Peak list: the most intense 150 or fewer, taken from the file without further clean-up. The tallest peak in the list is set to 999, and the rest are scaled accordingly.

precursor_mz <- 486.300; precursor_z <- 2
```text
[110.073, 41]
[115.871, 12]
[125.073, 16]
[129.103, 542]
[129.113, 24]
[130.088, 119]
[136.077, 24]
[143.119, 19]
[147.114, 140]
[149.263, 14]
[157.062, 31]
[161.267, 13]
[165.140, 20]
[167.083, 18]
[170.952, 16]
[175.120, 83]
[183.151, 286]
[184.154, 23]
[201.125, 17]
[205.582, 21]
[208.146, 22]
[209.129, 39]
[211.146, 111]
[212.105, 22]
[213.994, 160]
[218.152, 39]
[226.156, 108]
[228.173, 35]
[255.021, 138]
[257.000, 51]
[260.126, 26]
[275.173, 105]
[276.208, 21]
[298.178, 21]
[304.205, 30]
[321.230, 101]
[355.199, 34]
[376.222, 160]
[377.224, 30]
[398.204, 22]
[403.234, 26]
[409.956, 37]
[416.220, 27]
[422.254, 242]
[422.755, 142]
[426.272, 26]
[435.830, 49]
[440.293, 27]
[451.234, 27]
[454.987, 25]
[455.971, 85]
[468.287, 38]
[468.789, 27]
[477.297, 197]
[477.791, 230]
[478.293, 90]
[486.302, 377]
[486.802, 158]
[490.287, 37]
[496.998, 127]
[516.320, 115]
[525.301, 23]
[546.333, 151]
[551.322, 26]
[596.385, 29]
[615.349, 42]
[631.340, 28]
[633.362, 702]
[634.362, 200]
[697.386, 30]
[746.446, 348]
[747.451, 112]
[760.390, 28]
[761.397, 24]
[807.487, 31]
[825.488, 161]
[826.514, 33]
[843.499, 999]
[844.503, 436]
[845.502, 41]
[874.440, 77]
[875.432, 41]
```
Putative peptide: KPISGLTGAK
Chance of being right: 0.99
Chemical formula: C43H78N12O13
Intensity explained: 79%
Cleavages seen: 8 of 9
Protein match: Four and a half LIM domains protein 5 (FHL5, Q5TD97)
Protein positions: 227-236
Protein's organism: Homo sapiens
Residues the ladder does not order: G5-L6
What each peak is: 129.103 (y1-H2O), 130.088 (y1-NH3), 147.114 (y1), 183.151 (internal PI-CO), 184.154 (internal PI-CO M+1), 201.125 (y2-NH3), 208.146 (b2-H2O), 209.129 (b2-NH3), 211.146 (internal PI), 218.152 (y2), 226.156 (b2), 275.173 (y3), 298.178 (internal PIS), 321.230 (b3-H2O), 355.199 (internal PISG), 376.222 (y4), 377.224 (y4 M+1), 422.254 (y9^2+), 422.755 (y9^2+ M+1), 426.272 (b4), 468.287 (internal PISGL), 477.297 (parent-H2O^2+), 477.791 (parent-NH3^2+), 478.293 (parent-NH3^2+ M+1), 486.302 (parent^2+), 486.802 (parent^2+ M+1), 546.333 (y6), 596.385 (b6), 615.349 (y7-H2O), 633.362 (y7), 634.362 (y7 M+1), 746.446 (y8), 747.451 (y8 M+1), 825.488 (b9), 843.499 (y9), 844.503 (y9 M+1), 845.502 (y9 M+2)

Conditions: Taxon: Homo sapiens. Acquired with HCD fragmentation.